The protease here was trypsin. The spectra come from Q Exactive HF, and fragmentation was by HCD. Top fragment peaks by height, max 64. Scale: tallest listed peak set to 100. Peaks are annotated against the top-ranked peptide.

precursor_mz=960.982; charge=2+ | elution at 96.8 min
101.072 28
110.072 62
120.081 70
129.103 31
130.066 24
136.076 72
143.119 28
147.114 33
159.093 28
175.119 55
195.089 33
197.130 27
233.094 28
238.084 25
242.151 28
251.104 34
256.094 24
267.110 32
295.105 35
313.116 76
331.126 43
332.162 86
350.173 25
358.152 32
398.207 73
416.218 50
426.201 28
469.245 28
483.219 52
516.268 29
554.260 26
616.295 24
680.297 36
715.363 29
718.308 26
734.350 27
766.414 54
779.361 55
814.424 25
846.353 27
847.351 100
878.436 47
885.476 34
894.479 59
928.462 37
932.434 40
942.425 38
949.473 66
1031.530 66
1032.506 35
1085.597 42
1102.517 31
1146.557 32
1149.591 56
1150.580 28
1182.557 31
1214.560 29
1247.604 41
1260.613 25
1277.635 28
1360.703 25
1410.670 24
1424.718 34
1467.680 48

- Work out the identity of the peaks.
  y1: 147.11
y5: 680.30
y6: 779.36
y7: 878.44
y8: 949.47
y10: 1149.59
y12: 1424.72
b2: 251.10
b3: 350.17
y1-H2O: 129.10
y5-CH4SO: 616.30
y6-CH4SO: 715.36
y8-CH4SO: 885.48
y10-CH4SO: 1085.60
y11-NH3: 1260.61
b2-H2O: 233.09
b3-H2O: 332.16
Q immonium: 101.07
F immonium: 120.08
Y immonium: 136.08

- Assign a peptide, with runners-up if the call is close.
  1. YSVFFQSLAVVEQEM[Oxidation]K (0.99)
Likely interfering peptide: EGSGIGAIDSNLDWSHNFTNM[Oxidation]LGYTDHQFTELTR [z=4] - y1 175.12, b4 331.13, y6 766.41, y7 894.48, y8 1031.53, y9 1146.56, y10 1247.60, y11 1410.67